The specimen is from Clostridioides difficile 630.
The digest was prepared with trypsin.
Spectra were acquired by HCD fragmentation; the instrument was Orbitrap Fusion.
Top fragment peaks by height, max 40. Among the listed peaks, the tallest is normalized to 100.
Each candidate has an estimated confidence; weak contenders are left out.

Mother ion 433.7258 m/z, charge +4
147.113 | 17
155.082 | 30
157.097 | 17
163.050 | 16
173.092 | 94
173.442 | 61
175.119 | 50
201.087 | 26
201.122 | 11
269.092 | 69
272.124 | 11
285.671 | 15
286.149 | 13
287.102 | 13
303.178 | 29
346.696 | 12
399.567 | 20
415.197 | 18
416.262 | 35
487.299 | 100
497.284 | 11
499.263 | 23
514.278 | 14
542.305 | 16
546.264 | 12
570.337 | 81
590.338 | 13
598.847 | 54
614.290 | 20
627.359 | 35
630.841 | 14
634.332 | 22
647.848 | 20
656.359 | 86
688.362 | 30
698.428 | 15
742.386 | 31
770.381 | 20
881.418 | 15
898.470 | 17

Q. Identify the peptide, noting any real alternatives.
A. AEGVDLRNDKM[Oxidation]ALQR, probability 99%

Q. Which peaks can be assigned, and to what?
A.
173.092: a2
175.119: y1
201.087: b2
272.124: GVD internal
286.149: y2-NH3
303.178: y2
416.262: y3
487.299: y4
499.263: DLRN internal
570.337: y5-CH4SO
598.847: y10-CH4SO²⁺
614.290: b11-H2O²⁺
630.841: y10²⁺
634.332: y5
656.359: y11-CH4SO²⁺
688.362: y11²⁺
698.428: y6-CH4SO
770.381: b14-H2O²⁺